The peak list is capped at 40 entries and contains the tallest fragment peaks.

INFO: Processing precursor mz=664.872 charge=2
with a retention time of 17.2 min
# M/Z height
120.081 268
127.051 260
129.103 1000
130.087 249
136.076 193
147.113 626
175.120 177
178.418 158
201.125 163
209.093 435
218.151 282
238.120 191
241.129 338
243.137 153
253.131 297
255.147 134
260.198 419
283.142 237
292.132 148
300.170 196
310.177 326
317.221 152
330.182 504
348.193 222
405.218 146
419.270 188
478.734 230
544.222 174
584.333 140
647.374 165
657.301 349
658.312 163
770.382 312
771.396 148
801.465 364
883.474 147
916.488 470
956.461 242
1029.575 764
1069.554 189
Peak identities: y1 147.11, y2 260.20, y6 801.47, y7 916.49, y8 1029.58, b2 300.17, b7 956.46, b7^2 478.73, b8 1069.55, y1-H2O 129.10, y1-NH3 130.09, y5-NH3 647.37, b2-NH3 283.14, internal YQI 405.22, immonium Y 136.08
First choice: NK[Carbamidomethyl]LDHYQILK (confidence 0.50) or [Carbamidomethyl]-NKLDHYQILK (confidence 0.20)
The doubt is over which residue is modified.

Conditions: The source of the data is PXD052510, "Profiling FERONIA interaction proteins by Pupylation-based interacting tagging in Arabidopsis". This sample is of Arabidopsis thaliana origin. Recorded for this sample: strain: Col-0; extract: anti-FLAG immunoprecipitation of pupylated proteins. Cleaved with trypsin. The spectra come from Orbitrap Fusion Lumos, and fragmentation was by HCD.